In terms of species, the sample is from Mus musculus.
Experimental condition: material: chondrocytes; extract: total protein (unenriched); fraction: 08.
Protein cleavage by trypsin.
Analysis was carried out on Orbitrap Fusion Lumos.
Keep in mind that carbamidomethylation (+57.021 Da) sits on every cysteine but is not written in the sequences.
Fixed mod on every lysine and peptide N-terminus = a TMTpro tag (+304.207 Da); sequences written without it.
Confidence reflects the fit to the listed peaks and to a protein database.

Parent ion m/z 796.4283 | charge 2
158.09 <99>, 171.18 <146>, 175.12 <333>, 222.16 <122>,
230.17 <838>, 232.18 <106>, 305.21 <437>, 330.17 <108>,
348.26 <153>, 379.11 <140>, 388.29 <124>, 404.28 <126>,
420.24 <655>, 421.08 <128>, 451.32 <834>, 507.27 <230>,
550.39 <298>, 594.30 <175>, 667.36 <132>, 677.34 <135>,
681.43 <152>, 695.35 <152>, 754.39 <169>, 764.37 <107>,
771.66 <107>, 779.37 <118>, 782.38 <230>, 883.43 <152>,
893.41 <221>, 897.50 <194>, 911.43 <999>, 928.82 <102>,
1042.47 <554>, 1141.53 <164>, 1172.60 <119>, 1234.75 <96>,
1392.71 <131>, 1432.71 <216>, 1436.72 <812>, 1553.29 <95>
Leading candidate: DSSTSEMVK (0.99)
Calculated monoisotopic mass: 1590.8420 Da
From protein: ESF1 homolog (Esf1, Q3V1V3)
Residues: 191-199
Organism: Mus musculus
Identified fragments:
158.09 <99> ?, 171.18 <146> ?, 175.12 <333> ?, 222.16 <122> ?,
230.17 <838> ?, 232.18 <106> ?, 305.21 <437> whole tag, 330.17 <108> ?,
348.26 <153> ?, 379.11 <140> ?, 388.29 <124> ?, 404.28 <126> ?,
420.24 <655> b(1), 421.08 <128> ?, 451.32 <834> y(1), 507.27 <230> b(2),
550.39 <298> y(2), 594.30 <175> b(3), 667.36 <132> a(4), 677.34 <135> b(4)-H2O,
681.43 <152> y(3), 695.35 <152> b(4), 754.39 <169> a(5), 764.37 <107> b(5)-H2O,
771.66 <107> ?, 779.37 <118> ?, 782.38 <230> b(5), 883.43 <152> a(6),
893.41 <221> b(6)-H2O, 897.50 <194> y(5), 911.43 <999> b(6), 928.82 <102> ?,
1042.47 <554> b(7), 1141.53 <164> b(8), 1172.60 <119> ?, 1234.75 <96> ?,
1392.71 <131> ?, 1432.71 <216> ?, 1436.72 <812> ?, 1553.29 <95> ?